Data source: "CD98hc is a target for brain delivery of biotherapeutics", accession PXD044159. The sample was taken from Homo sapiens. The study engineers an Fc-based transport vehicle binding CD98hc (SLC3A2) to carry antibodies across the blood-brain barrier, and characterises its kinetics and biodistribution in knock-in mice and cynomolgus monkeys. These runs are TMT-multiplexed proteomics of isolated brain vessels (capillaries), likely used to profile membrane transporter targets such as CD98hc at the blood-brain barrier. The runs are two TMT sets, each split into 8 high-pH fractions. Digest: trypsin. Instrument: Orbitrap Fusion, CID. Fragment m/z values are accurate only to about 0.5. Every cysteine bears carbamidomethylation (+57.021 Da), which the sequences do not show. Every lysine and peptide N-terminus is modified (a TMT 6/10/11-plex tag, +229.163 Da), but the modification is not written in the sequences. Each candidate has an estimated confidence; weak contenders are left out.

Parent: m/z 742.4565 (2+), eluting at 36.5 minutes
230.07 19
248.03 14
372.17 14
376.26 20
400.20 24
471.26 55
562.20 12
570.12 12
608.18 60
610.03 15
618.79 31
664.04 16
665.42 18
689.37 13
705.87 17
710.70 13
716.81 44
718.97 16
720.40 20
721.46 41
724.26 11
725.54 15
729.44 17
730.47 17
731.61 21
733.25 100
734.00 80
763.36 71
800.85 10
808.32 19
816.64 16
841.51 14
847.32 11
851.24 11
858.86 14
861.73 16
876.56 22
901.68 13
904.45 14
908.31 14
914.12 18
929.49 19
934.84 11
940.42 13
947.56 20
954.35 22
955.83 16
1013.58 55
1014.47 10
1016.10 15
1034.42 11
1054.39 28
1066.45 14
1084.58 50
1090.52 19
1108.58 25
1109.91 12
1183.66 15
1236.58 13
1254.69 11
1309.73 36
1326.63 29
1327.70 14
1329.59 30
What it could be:
1. AVAHLSNSVK (confidence 0.99)
Modified residues: only the fixed ones
Formula: C60[13C]8H116N16[15N]2O18
Monoisotopic mass: 1482.8924 Da
Bond coverage: 8 of 9
From protein: Rap guanine nucleotide exchange factor 3 (RAPGEF3, O95398)
Species: Homo sapiens
Peak identities:
230.07 19 unassigned
248.03 14 unassigned
372.17 14 a2
376.26 20 y1
400.20 24 b2
471.26 55 b3
562.20 12 y3
570.12 12 unassigned
608.18 60 b4
610.03 15 unassigned
618.79 31 unassigned
664.04 16 unassigned
665.42 18 unassigned
689.37 13 unassigned
705.87 17 unassigned
710.70 13 unassigned
716.81 44 unassigned
718.97 16 unassigned
720.40 20 unassigned
721.46 41 b5
724.26 11 unassigned
725.54 15 unassigned
729.44 17 unassigned
730.47 17 unassigned
731.61 21 unassigned
733.25 100 p-18(2+)
734.00 80 unassigned
763.36 71 y5
800.85 10 unassigned
808.32 19 b6
816.64 16 unassigned
841.51 14 unassigned
847.32 11 unassigned
851.24 11 unassigned
858.86 14 unassigned
861.73 16 unassigned
876.56 22 y6
901.68 13 unassigned
904.45 14 b7-18
908.31 14 unassigned
914.12 18 unassigned
929.49 19 unassigned
934.84 11 unassigned
940.42 13 unassigned
947.56 20 unassigned
954.35 22 unassigned
955.83 16 unassigned
1013.58 55 y7
1014.47 10 y7+i
1016.10 15 unassigned
1034.42 11 unassigned
1054.39 28 unassigned
1066.45 14 unassigned
1084.58 50 y8
1090.52 19 b9-18
1108.58 25 b9
1109.91 12 unassigned
1183.66 15 y9
1236.58 13 unassigned
1254.69 11 unassigned
1309.73 36 unassigned
1326.63 29 unassigned
1327.70 14 unassigned
1329.59 30 unassigned